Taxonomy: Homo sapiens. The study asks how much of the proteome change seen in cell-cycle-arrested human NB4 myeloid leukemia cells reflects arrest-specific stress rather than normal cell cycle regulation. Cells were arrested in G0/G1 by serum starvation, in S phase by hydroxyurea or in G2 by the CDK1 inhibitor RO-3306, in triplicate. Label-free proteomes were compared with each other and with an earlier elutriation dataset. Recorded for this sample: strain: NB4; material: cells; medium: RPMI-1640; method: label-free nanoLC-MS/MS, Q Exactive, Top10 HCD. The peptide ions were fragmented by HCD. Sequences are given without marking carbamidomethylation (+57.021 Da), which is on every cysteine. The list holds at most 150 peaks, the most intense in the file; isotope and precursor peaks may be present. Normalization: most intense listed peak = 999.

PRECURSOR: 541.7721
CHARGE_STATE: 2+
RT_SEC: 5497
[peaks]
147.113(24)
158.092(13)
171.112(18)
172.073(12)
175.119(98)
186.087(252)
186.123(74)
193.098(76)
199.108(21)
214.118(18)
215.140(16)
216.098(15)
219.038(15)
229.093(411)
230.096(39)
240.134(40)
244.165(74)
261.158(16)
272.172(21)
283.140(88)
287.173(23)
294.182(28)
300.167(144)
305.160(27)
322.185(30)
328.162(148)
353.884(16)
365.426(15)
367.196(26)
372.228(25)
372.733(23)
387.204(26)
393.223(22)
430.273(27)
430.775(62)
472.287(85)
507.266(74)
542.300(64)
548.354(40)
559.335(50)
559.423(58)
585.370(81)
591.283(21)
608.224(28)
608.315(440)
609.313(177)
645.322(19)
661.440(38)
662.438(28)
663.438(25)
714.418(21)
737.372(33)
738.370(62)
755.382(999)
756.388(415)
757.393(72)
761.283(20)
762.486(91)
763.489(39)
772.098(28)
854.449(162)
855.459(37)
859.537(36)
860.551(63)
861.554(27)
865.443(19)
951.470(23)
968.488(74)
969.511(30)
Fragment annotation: 175.12 y1, 322.19 y2, 393.22 y3, 507.27 y4, 608.32 y5, 755.38 y6, 854.45 y7, 968.49 y8, 229.09 b2, 328.16 b3, 158.09 y1-NH3, 305.16 y2-NH3, 591.28 y5-NH3, 737.37 y6-H2O, 951.47 y8-NH3, 300.17 a3, 186.09 internal NA, 186.12 internal NV-CO, 214.12 internal NV, 216.10 internal TN, 230.10 b2 M+1, 609.31 y5 M+1, 756.39 y6 M+1, 757.39 y6 M+2, 855.46 y7 M+1
Candidate: (+43.01)-ANVFTNAFR (confidence 0.99)
PTMs: carbamylation on the N-terminus | Calculated monoisotopic mass: 1081.5305 Da | Precursor error: -0.8 ppm | Backbone bonds with an ion: 8 of 8 | Source protein: Myeloperoxidase (MPO, P05164) | Protein positions: 491-499 | Organism: Homo sapiens | Observed mass: 1081.530 Da | Order taken from the database: none